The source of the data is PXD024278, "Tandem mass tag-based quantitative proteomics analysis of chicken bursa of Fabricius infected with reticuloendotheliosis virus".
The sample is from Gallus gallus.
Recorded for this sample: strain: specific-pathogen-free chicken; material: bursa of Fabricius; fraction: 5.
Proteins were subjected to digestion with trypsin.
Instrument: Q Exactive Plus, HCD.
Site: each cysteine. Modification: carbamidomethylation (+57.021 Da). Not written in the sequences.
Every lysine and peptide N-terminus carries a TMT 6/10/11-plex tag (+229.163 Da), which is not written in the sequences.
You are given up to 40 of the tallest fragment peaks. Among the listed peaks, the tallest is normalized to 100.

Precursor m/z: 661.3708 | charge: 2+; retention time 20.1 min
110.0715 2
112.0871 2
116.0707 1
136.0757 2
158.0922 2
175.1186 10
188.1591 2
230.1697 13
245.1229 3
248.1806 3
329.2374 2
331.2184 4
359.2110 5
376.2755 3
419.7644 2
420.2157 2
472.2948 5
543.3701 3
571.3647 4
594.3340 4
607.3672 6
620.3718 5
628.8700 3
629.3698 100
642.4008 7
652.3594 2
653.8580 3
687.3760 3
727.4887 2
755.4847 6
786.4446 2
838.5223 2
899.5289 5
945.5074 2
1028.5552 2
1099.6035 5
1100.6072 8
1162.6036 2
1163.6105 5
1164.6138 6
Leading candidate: ELVALM[+15.9949]SASR (very strong, 99%)
Mods: oxidation on M6
Molecular formula: C53[13C]4H101N14[15N]O18S
Precursor error: -0.3 ppm
Bonds covered: 7 of 9
Precursor neutral mass: 1320.727 Da
Order not shown by the fragments: S7-S9
Fragment assignments: {"immonium R-NH3": 112.0871, "y1-NH3+": 158.0922, "y1+": 175.1186, "cleaved tag": 230.1697, "y2-NH3+": 245.1229, "a1+": 331.2184, "b1+": 359.2110, "y4+": 420.2157, "b2+": 472.2948, "a3+": 543.3701, "b3+": 571.3647, "precursor-CH4SO++": 629.3698, "b4+": 642.4008, "precursor-H2O++": 652.3594, "y7-CH4SO+": 687.3760, "a5+": 727.4887, "b5+": 755.4847, "y8-CH4SO+": 786.4446, "b6-CH4SO+": 838.5223, "y9-CH4SO+": 899.5289, "y9-H2O+": 945.5074}